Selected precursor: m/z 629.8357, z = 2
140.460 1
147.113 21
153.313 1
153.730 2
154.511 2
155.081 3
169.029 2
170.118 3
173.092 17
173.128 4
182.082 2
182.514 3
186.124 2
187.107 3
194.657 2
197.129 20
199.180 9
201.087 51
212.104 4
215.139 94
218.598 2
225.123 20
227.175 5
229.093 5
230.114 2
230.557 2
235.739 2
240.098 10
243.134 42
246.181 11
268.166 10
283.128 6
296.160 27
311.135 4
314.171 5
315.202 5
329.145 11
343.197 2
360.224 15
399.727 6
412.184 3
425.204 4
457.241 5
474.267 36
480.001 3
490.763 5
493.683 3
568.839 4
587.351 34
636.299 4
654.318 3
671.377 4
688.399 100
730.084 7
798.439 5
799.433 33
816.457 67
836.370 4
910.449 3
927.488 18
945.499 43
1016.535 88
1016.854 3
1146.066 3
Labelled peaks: y1 = 147.11, y2 = 246.18, y3 = 360.22, y4 = 474.27, y5 = 587.35, y6 = 688.40, y7 = 816.46, y8 = 945.50, y9 = 1016.54, b2 = 243.13, b3 = 314.17, y3-NH3 = 343.20, y4-NH3 = 457.24, y6-NH3 = 671.38, y7-H2O = 798.44, y7-NH3 = 799.43, y7-H2O²⁺ = 399.73, y8-H2O = 927.49, b2-H2O = 225.12, b3-H2O = 296.16, b4-H2O = 425.20, a2 = 215.14, internal AE-CO = 173.09, internal AE = 201.09, internal QT-H2O = 212.10, internal NN = 229.09, internal QT = 230.11, internal AEQ-H2O = 311.14, internal AEQ = 329.15
Best match: ELAEQTLNNVK
Assignment confidence: 99%
Alternatives: none
Formula: C53H91N15O20
Precursor error: +0.3 ppm
Matched intensity: 84%
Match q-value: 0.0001
Protein match: ATP-dependent RNA helicase DDX1 (Ddx1, Q91VR5)
Species: Mus musculus
Measured neutral mass: 1257.657 Da
Residues whose order the peaks leave open: E1-L2

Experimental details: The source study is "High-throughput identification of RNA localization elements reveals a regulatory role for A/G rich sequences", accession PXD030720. The sample under study is from Mus musculus. The study identifies RNA sequence elements in mouse 3′ UTRs that direct transcripts to neurites, using a massively parallel reporter assay in neuronal cell lines. Proteins binding the identified localization elements were found by pull-down with desthiobiotinylated RNA probes from lysates of differentiated CAD or N2a cells, followed by LC-MS/MS. Experimental condition: material: RNA pull-down eluate from differentiated neuronal cell lysate; extract: desthiobiotinylated RNA affinity purification. The digestion used trypsin. Data acquired on Q Exactive HF. The software merged each recognised isotope cluster into one peak at charge 1.